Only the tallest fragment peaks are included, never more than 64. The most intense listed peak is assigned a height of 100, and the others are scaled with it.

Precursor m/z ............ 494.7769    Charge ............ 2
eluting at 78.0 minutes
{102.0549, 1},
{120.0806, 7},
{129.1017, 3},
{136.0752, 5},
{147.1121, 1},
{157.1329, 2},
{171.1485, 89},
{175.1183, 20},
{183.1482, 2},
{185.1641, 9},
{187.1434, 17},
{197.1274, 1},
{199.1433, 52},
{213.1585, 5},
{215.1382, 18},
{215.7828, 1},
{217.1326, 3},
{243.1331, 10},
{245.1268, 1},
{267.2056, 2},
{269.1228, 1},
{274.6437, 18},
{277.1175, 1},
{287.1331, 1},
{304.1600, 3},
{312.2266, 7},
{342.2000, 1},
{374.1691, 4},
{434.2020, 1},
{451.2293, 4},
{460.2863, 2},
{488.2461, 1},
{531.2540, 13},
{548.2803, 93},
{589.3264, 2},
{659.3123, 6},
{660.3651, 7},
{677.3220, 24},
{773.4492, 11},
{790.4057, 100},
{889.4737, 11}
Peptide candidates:
1. VVLEPFER, probability 99%
Mods: none | Elemental formula: C46H73N11O13 | Monoisotopic mass: 987.5389 Da | Precursor error: +0.3 ppm | Cleavages seen: 7 of 7 | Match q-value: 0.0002 | Observed mass: 987.539 Da | Residues whose order the peaks leave open: none
Assigned peaks:
{102.0549, 1} "immonium E",
{120.0806, 7} "immonium F",
{129.1017, 3} "?",
{136.0752, 5} "?",
{147.1121, 1} "?",
{157.1329, 2} "?",
{171.1485, 89} "a2+",
{175.1183, 20} "y1+",
{183.1482, 2} "?",
{185.1641, 9} "internal VL-CO",
{187.1434, 17} "?",
{197.1274, 1} "?",
{199.1433, 52} "b2+",
{213.1585, 5} "internal VL",
{215.1382, 18} "?",
{215.7828, 1} "?",
{217.1326, 3} "internal PF-CO",
{243.1331, 10} "internal LE",
{245.1268, 1} "internal PF",
{267.2056, 2} "?",
{269.1228, 1} "?",
{274.6437, 18} "y4++",
{277.1175, 1} "internal FE",
{287.1331, 1} "y2-NH3+",
{304.1600, 3} "y2+",
{312.2266, 7} "b3+",
{342.2000, 1} "internal VLE",
{374.1691, 4} "internal EPF",
{434.2020, 1} "y3-NH3+",
{451.2293, 4} "y3+",
{460.2863, 2} "?",
{488.2461, 1} "?",
{531.2540, 13} "y4-NH3+",
{548.2803, 93} "y4+",
{589.3264, 2} "?",
{659.3123, 6} "y5-H2O+",
{660.3651, 7} "?",
{677.3220, 24} "y5+",
{773.4492, 11} "?",
{790.4057, 100} "y6+",
{889.4737, 11} "y7+"
Probable co-eluting peptide: TLLAETLAR/2 at m/z 494.30, with 215.1382 [b2+], 460.2863 [y4+], 589.3264 [y5+], 660.3651 [y6+], 773.4492 [y7+]

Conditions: Cleavage enzyme: trypsin. Instrument: Q Exactive HF.